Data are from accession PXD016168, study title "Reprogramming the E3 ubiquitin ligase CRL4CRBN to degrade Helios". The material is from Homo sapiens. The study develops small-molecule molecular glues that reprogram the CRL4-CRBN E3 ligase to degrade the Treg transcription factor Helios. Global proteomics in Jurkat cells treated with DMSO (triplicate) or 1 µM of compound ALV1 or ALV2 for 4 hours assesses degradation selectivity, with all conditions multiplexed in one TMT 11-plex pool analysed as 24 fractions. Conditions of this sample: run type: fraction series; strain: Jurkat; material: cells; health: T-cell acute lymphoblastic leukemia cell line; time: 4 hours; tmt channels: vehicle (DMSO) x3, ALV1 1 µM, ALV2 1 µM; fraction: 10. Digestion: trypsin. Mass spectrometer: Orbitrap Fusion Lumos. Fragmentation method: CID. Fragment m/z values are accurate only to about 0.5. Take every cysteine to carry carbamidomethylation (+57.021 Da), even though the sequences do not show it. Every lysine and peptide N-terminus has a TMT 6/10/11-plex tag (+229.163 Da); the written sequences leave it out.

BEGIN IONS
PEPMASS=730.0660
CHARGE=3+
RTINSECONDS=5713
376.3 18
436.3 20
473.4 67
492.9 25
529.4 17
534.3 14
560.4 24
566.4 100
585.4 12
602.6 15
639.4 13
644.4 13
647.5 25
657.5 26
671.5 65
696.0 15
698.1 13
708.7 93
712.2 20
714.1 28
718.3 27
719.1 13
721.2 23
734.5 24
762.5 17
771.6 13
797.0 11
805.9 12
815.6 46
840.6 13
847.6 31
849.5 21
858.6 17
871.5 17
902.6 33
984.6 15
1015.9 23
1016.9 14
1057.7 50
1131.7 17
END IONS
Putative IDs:
1) QFNDHLM[+15.9949]PLISSSPK, 99%
Molecular formula: C92[13C]8H160N22[15N]2O28S; Calculated mass: 2187.1764 Da; Mass error: -0.1 ppm; Share of listed intensity explained: 55%; Cleavages seen: 8 of 14; Measured neutral mass: 2187.176 Da; Order taken from the database: Q1-H5, P8-L9, I10-S11
Fragment ions:
| m/z | ion |
|---|---|
| 376.3 | y1 |
| 473.4 | y2 |
| 560.4 | y3 |
| 647.5 | y4 |
| 847.6 | y6 |
| 1057.7 | y8 |
| 529.4 | y8++ |
| 871.5 | b5 |
| 436.3 | b5++ |
| 984.6 | b6 |
| 492.9 | b6++ |
| 1131.7 | b7 |
| 566.4 | b7++ |
| 671.5 | b9++ |
| 771.6 | b11++ |
| 858.6 | b13++ |
| 762.5 | b11-H2O++ |
| 849.5 | b13-H2O++ |
| 734.5 | y5 or b4 |